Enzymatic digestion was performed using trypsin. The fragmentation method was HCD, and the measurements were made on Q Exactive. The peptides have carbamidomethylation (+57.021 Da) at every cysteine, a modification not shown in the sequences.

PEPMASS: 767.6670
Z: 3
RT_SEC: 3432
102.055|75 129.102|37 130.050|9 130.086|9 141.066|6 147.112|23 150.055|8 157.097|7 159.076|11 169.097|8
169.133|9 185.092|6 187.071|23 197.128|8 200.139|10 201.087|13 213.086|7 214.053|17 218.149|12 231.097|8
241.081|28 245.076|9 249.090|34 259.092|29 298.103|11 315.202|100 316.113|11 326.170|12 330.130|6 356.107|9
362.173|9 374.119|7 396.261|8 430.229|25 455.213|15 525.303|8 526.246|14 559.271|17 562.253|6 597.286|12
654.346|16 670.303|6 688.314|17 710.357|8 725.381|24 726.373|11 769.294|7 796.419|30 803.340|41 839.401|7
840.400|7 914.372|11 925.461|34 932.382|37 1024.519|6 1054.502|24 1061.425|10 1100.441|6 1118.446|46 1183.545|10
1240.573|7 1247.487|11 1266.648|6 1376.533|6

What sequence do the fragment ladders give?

Since the precursor at m/z 767.6670 has charge 3+, its neutral mass is 2299.979 Da.

y ladder from the C-terminus, baseline water + proton = 19.018:
y1 147.112: +128.094 = K
y2 218.149: +71.037 = A
y3 315.202: +97.053 = P
y4 430.229: +115.027 = D
y5 559.271: +129.042 = E
y6 688.314: +129.043 = E
y7 803.340: +115.026 = D
y8 932.382: +129.042 = E
y9 1061.425: +129.043 = E
y10 1118.446: +57.021 = G
y11 1247.487: +129.041 = E
y12 1376.533: +129.046 = E
Step from the last y ion to MH+: 924.45 = a gap, not read here

b ions, from the N-terminus, starting at a proton (1.007):
b2 200.139: +199.132 = a gap, perhaps A + K
b4 396.261: +196.122 = a gap, perhaps P + V
b5 525.303: +129.042 = E
b6 654.346: +129.043 = E
b7 725.381: +71.035 = A
b8 796.419: +71.038 = A
b9 925.461: +129.042 = E
b10 1054.502: +129.041 = E
b11 1183.545: +129.043 = E
b12 1240.573: +57.028 = G

Combined: [gap 199.132][gap 196.122]EEAAEEEGEEDEEDPAK. These steps give only the mass of each gap.

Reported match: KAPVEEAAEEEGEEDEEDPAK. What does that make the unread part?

- KA: calculated 199.132, observed 199.132
- PV: calculated 196.121, observed 196.122
Total: 2299.982 Da calculated, 2299.979 Da from the precursor.

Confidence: 0.99
Interpreted peaks: 147.112 y1, 218.149 y2, 315.202 y3, 430.229 y4, 559.271 y5, 688.314 y6, 803.340 y7, 932.382 y8, 1061.425 y9, 1118.446 y10, 1247.487 y11, 1376.533 y12, 200.139 b2, 396.261 b4, 525.303 b5, 654.346 b6, 725.381 b7, 796.419 b8, 925.461 b9, 1054.502 b10, 1183.545 b11, 1240.573 b12, 129.102 y1-H2O, 130.086 y1-NH3, 670.303 y6-H2O, 914.372 y8-H2O, 1100.441 y10-H2O, 159.076 int EG-CO, 169.097 int AP, 169.133 int PV-CO, 185.092 int DP-CO, 187.071 int EG, 197.128 int PV, 201.087 int EA, 213.086 int DP, 231.097 int EE-CO, 241.081 int EE-H2O, 245.076 int ED, 259.092 int EE, 298.103 int EEG-H2O, 316.113 int EEG, 326.170 int PVE, 330.130 int EEA, 356.107 int EED-H2O, 374.119 int EED, 455.213 int PVEE, 526.246 int PVEEA, 597.286 int PVEEAA, 102.055 imm. E